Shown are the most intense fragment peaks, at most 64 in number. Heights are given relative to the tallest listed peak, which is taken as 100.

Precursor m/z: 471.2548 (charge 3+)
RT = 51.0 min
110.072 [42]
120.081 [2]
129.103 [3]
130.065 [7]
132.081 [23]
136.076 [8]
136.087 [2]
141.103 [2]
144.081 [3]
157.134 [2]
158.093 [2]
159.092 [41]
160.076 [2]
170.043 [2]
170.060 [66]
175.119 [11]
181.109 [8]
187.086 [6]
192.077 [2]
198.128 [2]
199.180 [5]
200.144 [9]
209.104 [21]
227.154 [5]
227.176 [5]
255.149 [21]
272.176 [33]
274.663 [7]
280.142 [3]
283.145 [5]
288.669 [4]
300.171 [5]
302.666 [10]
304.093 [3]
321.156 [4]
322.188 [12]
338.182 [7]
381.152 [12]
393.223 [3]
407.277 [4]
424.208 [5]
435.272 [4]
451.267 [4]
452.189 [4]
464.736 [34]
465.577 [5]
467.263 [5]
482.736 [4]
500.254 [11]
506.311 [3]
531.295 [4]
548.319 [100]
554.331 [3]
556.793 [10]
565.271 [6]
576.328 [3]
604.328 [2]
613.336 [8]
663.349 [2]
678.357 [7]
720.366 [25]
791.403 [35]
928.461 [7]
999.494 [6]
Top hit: WILAHAGDPLYR [high, 99%]
Modified residues: none | Elemental formula: C67H98N18O16 | Calculated mass: 1410.7408 Da | Backbone bonds with an ion: 11 of 11 | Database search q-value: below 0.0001 | Neutral mass: 1410.743 Da
Interpreted peaks: 110.072: immonium H, 136.076: immonium Y, 158.093: y1-NH3, 159.092: immonium W, 175.119: y1, 181.109: AH-CO internal, 199.180: IL-CO internal, 209.104: AH internal, 227.176: IL internal, 272.176: a2, 274.663: y4^2, 280.142: AHA internal, 300.171: b2, 321.156: y2-NH3, 322.188: LAH internal, 338.182: y2, 381.152: HAGD internal, 393.223: LAHA internal, 435.272: ILAH internal, 451.267: y3, 464.736: y8^2, 465.577: prec-NH3^3, 500.254: y9^2, 531.295: y4-NH3, 548.319: y4, 556.793: y10^2, 604.328: y11-H2O^2, 613.336: y11^2, 663.349: y5, 720.366: y6, 791.403: y7, 928.461: y8, 999.494: y9

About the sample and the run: The sample is from Maribacter sp. MAR_2009_72. Sample conditions: strain: MAR_2009_72 (DSM 29384); material: cells; medium: HaHa_100V with 0.3 g/L casamino acids; treatment: galactose; dose: 2 g/L; time: harvest at OD600 0.25. The proteins underwent trypsin digestion. Instrument: Q Exactive HF; fragmentation: HCD.